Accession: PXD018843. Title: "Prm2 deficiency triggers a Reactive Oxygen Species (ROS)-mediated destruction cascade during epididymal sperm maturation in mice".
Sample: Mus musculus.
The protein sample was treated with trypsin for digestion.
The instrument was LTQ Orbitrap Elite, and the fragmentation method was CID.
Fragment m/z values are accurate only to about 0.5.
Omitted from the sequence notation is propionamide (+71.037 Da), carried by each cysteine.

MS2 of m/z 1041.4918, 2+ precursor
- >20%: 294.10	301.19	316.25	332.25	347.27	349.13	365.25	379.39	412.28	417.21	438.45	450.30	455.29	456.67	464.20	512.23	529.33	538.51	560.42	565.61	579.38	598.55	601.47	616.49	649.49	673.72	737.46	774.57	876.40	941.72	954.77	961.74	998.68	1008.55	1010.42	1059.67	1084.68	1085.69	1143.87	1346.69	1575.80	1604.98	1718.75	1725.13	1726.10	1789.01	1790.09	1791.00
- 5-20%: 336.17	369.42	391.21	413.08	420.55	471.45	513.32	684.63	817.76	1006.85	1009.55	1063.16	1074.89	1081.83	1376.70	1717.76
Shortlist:
  HGVPSSNNYQGGFGTTLM(ox)AK, favoured
Measured neutral mass: 2080.969 Da
Ion assignments: 294.10 b3 | 347.27 y3-H2O | 365.25 y3 | 391.21 b4 | 450.30 a5 | 565.61 b6 | 579.38 y5 | 673.72 b13++ | 737.46 y7 | 941.72 y9 | 998.68 y10 | 1084.68 b10 | 1085.69 b10 13C | 1604.98 y15 or b16 | 1717.76 b17 | 1789.01 y17 | 1790.09 y17 13C